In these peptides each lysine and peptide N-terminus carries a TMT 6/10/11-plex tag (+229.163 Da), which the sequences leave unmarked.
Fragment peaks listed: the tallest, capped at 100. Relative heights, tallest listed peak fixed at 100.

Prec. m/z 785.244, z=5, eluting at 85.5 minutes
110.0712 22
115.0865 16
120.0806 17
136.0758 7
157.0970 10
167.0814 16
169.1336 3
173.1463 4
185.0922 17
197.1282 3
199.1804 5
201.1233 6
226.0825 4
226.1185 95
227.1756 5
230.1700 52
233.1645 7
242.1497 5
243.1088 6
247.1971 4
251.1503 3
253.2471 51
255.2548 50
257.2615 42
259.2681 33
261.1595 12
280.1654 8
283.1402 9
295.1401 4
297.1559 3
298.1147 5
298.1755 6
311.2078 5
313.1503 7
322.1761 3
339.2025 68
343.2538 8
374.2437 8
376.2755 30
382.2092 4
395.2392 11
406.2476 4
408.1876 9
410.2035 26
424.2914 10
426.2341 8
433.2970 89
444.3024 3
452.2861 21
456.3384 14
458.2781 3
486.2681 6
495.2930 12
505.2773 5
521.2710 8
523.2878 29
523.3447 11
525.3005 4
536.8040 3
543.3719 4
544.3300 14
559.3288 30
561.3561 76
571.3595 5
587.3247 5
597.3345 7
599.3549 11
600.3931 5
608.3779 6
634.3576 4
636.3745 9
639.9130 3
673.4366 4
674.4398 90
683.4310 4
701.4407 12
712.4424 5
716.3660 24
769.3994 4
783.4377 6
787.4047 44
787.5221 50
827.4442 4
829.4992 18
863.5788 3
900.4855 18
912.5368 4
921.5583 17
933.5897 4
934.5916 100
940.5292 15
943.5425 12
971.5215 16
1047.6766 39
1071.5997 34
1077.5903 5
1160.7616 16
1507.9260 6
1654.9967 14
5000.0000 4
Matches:
  DLEEAIALNNSVPQGLSSSIFTQKPSTIFK: 90%
Elemental formula: C168[13C]12H292N39[15N]3O54; Theoretical neutral mass: 3921.1708 Da; Share of listed intensity explained: 17%; Backbone bonds with an ion: 12 of 29; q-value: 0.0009; Neutral mass: 3921.184 Da
Ions assigned:
- Imm-F, 120.0806
- tag ion, 230.1700
- y1, 376.2755
- b2, 458.2781
- y2, 523.3447
- a3, 559.3288
- b3, 587.3247
- y7(2+), 639.9130
- b4, 716.3660
- b5-18, 769.3994
- b5, 787.4047
- b6, 900.4855
- y6, 921.5583
- b7, 971.5215
- y9, 1507.9260
- y10, 1654.9967

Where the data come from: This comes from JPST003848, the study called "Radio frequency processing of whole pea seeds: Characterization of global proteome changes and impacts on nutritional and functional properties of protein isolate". The sample comes from Lathyrus oleraceus subsp. oleraceus. The sample: material: seed protein isolate. Proteins were digested with trypsin. What were the spectra measured on? Q Exactive.